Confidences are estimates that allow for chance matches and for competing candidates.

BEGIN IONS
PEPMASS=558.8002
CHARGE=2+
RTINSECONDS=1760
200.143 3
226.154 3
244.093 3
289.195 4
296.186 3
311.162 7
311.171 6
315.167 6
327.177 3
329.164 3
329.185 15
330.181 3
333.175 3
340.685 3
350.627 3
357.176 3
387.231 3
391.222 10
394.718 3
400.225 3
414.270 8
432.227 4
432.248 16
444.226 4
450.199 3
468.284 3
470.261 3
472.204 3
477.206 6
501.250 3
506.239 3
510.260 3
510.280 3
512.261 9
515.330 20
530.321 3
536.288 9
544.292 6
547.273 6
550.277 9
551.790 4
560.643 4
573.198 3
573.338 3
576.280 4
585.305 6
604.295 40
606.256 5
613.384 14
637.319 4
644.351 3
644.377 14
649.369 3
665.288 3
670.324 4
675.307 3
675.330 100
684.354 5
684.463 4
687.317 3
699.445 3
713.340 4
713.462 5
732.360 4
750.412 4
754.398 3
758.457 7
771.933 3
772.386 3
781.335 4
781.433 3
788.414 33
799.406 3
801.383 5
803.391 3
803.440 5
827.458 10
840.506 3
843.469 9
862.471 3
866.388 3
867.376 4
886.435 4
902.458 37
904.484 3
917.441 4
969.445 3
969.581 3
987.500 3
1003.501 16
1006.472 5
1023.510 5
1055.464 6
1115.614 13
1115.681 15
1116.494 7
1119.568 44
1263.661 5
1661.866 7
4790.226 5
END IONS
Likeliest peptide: LTNIAGDVEGK [99%]
PTMs: none
Chemical formula: C47H81N13O18
Calculated mass: 1115.5823 Da
Error: +3.2 ppm
Matched intensity: 40%
Observed mass: 1115.586 Da
Ion assignments: 244.093 [internal AGD] | 311.171 [b3-18] | 315.167 [y3-18] | 329.164 [y7-18^2+] | 329.185 [b3] | 333.175 [y3] | 357.176 [internal IAGD] | 394.718 [y8^2+] | 432.248 [y4] | 547.273 [y5] | 550.277 [p-17^2+] | 604.295 [y6] | 675.330 [y7] | 788.414 [y8] | 902.458 [y9] | 1003.501 [y10]

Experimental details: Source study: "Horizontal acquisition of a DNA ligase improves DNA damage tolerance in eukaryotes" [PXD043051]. The sample was taken from Adineta vaga. Experimental condition: material: whole animal soluble protein extract. Enzyme used for proteolysis: trypsin. Spectra from timsTOF Pro.